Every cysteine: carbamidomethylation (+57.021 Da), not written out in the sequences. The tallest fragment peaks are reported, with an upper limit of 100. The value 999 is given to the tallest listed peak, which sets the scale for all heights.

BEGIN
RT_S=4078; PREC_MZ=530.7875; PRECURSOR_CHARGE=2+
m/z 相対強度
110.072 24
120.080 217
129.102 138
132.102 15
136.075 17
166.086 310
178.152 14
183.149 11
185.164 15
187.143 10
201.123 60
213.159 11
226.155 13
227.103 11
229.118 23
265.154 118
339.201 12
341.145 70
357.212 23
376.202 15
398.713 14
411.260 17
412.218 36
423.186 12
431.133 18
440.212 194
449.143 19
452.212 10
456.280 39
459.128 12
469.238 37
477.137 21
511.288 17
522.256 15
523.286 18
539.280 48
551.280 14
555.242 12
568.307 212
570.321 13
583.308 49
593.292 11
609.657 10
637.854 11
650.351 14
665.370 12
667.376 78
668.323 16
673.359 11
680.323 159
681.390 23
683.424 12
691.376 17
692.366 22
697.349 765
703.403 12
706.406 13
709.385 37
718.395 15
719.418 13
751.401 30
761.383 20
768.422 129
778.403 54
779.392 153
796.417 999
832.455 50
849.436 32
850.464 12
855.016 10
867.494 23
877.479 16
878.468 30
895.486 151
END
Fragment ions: 166.086 [y1 +F]; 265.154 [y2 +V]; 832.455 [y7]; 229.118 [b2 +DL]; 357.212 [b3 +K]; 583.308 [b5 +PE]; 697.349 [b6 +N]; 796.417 [b7 +V]; 398.713 [b7²⁺]; 895.486 [b8 +V]; 339.201 [b3-H2O]; 680.323 [b6-NH3]; 778.403 [b7-H2O]; 779.392 [b7-NH3]; 877.479 [b8-H2O]; 201.123 [a2]; 768.422 [a7]; 867.494 [a8]; 226.155 [internal KP]; 227.103 [internal PE]; 341.145 [internal PEN]; 440.212 [internal PENV]; 469.238 [internal KPEN]; 539.280 [internal PENVV]; 120.080 [immonium F]
Likeliest peptide: DLKPENVVF [99%]
Modifications: none
Precursor error: +0.4 ppm
Explained intensity: 75%
Backbone bonds with an ion: 6 of 8
Source protein: SNF-related serine/threonine-protein kinase (SNRK, Q9NRH2)
Protein positions: 139-147
Measured neutral mass: 1059.560 Da

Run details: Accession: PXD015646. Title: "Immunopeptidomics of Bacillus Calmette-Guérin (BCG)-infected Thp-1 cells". No protease was added before measurement. Data acquired on Orbitrap Fusion Lumos.